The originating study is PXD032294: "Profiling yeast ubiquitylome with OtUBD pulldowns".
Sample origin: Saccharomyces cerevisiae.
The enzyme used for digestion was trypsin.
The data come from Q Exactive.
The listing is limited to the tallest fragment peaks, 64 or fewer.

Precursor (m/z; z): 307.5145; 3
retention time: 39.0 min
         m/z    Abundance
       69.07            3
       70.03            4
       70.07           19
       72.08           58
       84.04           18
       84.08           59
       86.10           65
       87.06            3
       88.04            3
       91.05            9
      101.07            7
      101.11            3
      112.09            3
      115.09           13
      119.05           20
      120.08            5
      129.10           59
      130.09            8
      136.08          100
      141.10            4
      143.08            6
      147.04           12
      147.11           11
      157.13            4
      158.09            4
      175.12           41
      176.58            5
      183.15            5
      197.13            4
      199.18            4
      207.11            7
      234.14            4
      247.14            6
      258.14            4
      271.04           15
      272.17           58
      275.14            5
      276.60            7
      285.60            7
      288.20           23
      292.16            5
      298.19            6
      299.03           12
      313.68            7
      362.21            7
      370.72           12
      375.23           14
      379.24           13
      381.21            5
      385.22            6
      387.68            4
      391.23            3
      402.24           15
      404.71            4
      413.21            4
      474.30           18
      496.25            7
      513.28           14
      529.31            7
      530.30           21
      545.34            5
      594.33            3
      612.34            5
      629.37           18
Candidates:
1. YKVQNIR: 99%
Chemical formula: C41H69N13O11; Monoisotopic mass: 919.5240 Da; Share of listed intensity explained: 55%; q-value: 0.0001; Protein match: Phenylalanine--tRNA ligase alpha subunit (FRS2, P15625); Location: 471-477; Protein's organism: Saccharomyces cerevisiae
Marked peaks: imm(V) at 72.08, imm(Q-NH3) at 84.04, imm(K-NH3) at 84.08, imm(L/I) at 86.10, imm(N) at 87.06, imm(Q) at 101.07, imm(K) at 101.11, imm(R-NH3) at 112.09, imm(Y) at 136.08, y1-NH3 at 158.09, y1 at 175.12, b2-NH3 at 275.14, y2 at 288.20, b2 at 292.16, y6-NH3²⁺ at 370.72, y6²⁺ at 379.24, y3-NH3 at 385.22, b3 at 391.23, y3 at 402.24, y4-NH3 at 513.28, y4 at 530.30, y5-NH3 at 612.34, y5 at 629.37